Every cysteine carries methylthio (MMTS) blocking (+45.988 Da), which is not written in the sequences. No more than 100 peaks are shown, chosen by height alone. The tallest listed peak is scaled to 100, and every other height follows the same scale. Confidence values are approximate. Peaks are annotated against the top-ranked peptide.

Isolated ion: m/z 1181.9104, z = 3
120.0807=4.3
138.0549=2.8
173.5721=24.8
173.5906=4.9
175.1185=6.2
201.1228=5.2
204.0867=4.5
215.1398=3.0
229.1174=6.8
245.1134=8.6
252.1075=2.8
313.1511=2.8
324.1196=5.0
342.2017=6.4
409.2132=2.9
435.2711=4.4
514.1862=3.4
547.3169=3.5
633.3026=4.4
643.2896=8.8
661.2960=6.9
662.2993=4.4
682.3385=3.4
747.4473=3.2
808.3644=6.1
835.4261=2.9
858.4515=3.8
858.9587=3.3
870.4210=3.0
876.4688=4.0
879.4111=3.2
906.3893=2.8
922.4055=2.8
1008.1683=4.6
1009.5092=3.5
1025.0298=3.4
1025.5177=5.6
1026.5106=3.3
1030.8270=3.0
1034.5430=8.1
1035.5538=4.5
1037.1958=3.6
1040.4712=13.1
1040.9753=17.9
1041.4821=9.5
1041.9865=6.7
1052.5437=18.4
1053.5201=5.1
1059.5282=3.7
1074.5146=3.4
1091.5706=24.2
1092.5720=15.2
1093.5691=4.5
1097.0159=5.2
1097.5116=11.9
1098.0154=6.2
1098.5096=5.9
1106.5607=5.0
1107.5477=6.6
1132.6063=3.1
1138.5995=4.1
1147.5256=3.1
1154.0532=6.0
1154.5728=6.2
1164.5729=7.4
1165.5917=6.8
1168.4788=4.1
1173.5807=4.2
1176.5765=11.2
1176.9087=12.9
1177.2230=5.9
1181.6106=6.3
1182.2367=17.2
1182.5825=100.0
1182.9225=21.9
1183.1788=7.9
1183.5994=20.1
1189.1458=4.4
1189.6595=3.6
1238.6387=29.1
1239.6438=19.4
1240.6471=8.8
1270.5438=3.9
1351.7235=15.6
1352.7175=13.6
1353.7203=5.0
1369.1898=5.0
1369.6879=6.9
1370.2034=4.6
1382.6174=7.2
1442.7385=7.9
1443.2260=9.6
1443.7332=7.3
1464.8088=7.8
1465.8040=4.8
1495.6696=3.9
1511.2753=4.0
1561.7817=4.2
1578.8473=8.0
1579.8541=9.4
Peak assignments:
y1 +R	175.1185
y5	547.3169
y7 +TV	747.4473
y8 +E	876.4688
y10 +GT	1034.5430
y11 +G	1091.5706
y12 +F	1238.6387
y13 +L	1351.7235
y14 +L	1464.8088
y15 +N	1578.8473
y16++ +H	858.4515
y19++ +MTT	1025.0298
y30+++	1106.5607
b3 +[Gln->pyro-Glu]-QDP	324.1196
b6 +LSH	661.2960
b7 +F	808.3644
b8 +N	922.4055
b10 +MD	1168.4788
b12 +TL	1382.6174
b13 +L	1495.6696
b18++	1040.4712
b19++ +L	1097.0159
b6-H2O	643.2896
b16-NH3++	906.3893
a6	633.3026
imm. F	120.0807
b6 M+1	662.2993
y16++ M+1	858.9587
y10 M+1	1035.5538
b18++ M+1	1040.9753
b18++ M+2	1041.4821
b18++ M+3	1041.9865
y11 M+1	1092.5720
y11 M+2	1093.5691
b19++ M+1	1097.5116
b19++ M+2	1098.0154
b19++ M+3	1098.5096
y12 M+1	1239.6438
y12 M+2	1240.6471
y13 M+1	1352.7175
y13 M+2	1353.7203
y14 M+1	1465.8040
y15 M+1	1579.8541
Sequence: [Gln->pyro-Glu]-QDPLSHFNMDTLLMTTHNLLFGGTETVGTTLR
Confidence: very high, 99%
Modifications: cyclisation to pyroglutamate on the N-terminus; Formula: C155H243N41O50S2; Theoretical neutral mass: 3542.7174 Da; Intensity explained: 43%; Protein match: Cytochrome P450 2F2 (Cyp2f2, P33267); Neutral mass: 3542.709 Da

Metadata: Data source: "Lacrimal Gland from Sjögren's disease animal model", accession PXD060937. Taxon: Mus musculus. Sample conditions: material: lacrimal gland; strain: BALB/c; health: healthy control; time: 38 weeks of age; extract: urea lysate, S-Trap tryptic digest. Protein cleavage by trypsin. The mass spectrometer used was Orbitrap Fusion ETD, with HCD as the fragmentation method.